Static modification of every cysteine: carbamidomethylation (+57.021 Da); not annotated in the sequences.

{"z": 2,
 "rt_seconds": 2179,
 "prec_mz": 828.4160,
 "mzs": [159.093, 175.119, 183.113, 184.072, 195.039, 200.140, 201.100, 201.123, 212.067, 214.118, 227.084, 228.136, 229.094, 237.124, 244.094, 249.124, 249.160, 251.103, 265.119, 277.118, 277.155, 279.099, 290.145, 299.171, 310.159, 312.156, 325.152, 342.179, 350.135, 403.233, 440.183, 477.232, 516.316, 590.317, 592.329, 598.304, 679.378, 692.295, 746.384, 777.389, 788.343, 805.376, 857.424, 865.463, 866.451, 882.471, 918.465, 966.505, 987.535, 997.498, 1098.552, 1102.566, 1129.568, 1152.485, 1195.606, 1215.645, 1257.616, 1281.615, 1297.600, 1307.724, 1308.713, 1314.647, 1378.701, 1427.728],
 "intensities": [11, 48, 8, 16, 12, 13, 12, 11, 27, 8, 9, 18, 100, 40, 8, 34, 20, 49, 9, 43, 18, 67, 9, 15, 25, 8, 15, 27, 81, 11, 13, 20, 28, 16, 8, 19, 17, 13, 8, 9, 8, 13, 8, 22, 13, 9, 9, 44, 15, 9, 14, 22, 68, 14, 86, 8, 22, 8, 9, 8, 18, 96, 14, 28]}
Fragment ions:
- y1 +R, 175.119
- y2 +D, 290.145
- y3 +I, 403.233
- y4 +I, 516.316
- y5 +Y, 679.378
- y6 +W, 865.463
- y7 +T, 966.505
- y8 +Y, 1129.568
- y9 +Q, 1257.616
- y10 +G, 1314.647
- y11 +L, 1427.728
- b2 +NN, 229.094
- b3 +L, 342.179
- y10-NH3, 1297.600
- b2-NH3, 212.067
- b3-NH3, 325.152
- a2, 201.100
- internal LGQ, 299.171
- W immonium, 159.093
Peptide matches:
* NNLGQYTWYIIDR (very high)
Share of listed intensity explained: 41%
Backbone bonds with an ion: 11 of 12
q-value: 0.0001
Neutral mass: 1654.817 Da
Order taken from the database: none

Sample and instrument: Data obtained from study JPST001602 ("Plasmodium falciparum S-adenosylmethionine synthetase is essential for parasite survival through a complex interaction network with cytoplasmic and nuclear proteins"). Sample conditions: organism: Plasmodium falciparum; strain: NF54; extract: streptavidin pull-down of biotinylated proteins; method: nanoLC-MS/MS Orbitrap Exploris 480 DDA positive mode. The enzyme used for digestion was trypsin. Fragmentation by HCD.